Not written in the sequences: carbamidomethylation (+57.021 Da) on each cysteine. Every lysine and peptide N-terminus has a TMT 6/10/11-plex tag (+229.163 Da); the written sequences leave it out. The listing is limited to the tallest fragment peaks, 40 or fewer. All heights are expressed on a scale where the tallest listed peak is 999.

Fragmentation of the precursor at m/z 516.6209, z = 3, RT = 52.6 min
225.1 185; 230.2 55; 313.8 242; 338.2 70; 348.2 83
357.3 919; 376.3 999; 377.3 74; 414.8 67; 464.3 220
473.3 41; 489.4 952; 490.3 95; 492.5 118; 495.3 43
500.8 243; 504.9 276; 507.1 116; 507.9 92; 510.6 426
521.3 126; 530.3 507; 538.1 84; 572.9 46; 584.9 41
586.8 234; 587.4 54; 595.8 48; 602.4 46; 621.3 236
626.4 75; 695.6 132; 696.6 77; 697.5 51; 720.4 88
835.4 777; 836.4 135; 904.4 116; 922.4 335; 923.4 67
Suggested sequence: DFEVDSHIK
Probability: 99%
Mods: only the fixed ones
Formula: C64[13C]8H112N14[15N]2O21
Monoisotopic mass: 1546.8397 Da
Precursor error: +0.8 ppm
Bonds covered: 7 of 8
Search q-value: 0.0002
Source protein: DENN domain-containing protein 3 (DENND3, A2RUS2)
Position in protein: 138-146
Species: Homo sapiens
Peak annotations: 376.3 y1, 489.4 y2, 357.3 y4²⁺, 835.4 b5, 530.3 b7²⁺, 510.6 prec-H2O³⁺, 922.4 b6, 313.8 y3²⁺, 621.3 b3, 586.8 b8²⁺, 464.3 a2 or y6²⁺, 836.4 b5 13C, 521.3 b7-H2O²⁺, 904.4 b6-H2O, 490.3 y2 13C, 720.4 b4, 348.2 y4-H2O²⁺, 626.4 y3, 377.3 y1 13C, 414.8 y5²⁺, 923.4 b6 13C, 602.4 y8²⁺

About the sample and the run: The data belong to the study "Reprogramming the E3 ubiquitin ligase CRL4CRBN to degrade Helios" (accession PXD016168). This one is from Homo sapiens. Recorded for this sample: run type: fraction series; strain: Jurkat; material: cells; health: T-cell acute lymphoblastic leukemia cell line; time: 4 hours; tmt channels: vehicle (DMSO) x3, ALV1 1 µM, ALV2 1 µM; fraction: 5. Digestion of the proteins employed trypsin. The mass spectrometer used was Orbitrap Fusion Lumos, with CID as the fragmentation method. Fragment tolerance: 0.5 m/z.